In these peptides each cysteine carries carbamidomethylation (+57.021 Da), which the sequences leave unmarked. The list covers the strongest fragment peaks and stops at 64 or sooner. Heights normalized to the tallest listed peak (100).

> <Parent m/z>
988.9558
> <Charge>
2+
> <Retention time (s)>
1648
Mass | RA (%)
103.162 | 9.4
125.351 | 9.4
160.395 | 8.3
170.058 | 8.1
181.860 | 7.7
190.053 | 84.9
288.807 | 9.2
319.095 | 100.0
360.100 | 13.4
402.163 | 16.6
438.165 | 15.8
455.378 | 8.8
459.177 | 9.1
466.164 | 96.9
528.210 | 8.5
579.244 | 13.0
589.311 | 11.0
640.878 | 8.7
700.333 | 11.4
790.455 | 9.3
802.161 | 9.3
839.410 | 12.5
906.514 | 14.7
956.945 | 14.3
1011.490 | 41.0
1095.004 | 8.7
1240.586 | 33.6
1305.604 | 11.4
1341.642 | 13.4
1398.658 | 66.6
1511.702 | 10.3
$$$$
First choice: [+42.0106]-M[+15.9949]EFLGTTQTASYCGPKK, probability 0.99
Molecular formula: C85H133N21O29S2
Organism: Homo sapiens
Observed mass: 1975.897 Da
Residues the ladder does not order: T7-Q8, T9-A10, S11-Y12, C13-K17
What each peak is: b1 = 190.053 | b2 = 319.095 | b3-CH4SO = 402.163 | a3 = 438.165 | b3 = 466.164 | b4 = 579.244 | y5 = 589.311 | y7 = 839.410 | y9 = 1011.490 | y11 = 1240.586 | y12 = 1341.642 | y13 = 1398.658

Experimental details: The material is from Homo sapiens. Experimental condition: material: ejaculated spermatozoa. Proteins were cut into peptides with trypsin. The fragmentation method was HCD.